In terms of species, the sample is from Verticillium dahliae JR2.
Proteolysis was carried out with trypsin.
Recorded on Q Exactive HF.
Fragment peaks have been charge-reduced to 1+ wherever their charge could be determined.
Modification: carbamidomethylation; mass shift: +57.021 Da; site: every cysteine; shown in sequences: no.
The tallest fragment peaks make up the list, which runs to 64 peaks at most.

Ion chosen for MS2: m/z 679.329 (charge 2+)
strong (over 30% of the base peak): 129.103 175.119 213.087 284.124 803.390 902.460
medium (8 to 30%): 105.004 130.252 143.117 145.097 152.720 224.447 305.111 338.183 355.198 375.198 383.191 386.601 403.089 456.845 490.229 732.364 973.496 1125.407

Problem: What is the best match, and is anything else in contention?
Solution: ATPDAVALEDEAR (strong, 90%)

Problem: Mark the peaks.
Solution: 175.12 = y1; 375.20 = y3; 490.23 = y4; 803.39 = y7; 902.46 = y8; 973.50 = y9; 145.10 = a2; 213.09 = int PD; 284.12 = int PDA; 383.19 = int PDAV

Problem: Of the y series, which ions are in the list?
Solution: y1, y3, y4, y7, y8 and y9.

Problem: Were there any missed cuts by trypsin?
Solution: There are none.

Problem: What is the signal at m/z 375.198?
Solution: The peak at m/z 375.198 is y3: the last 3 residues (EAR), charge 1+.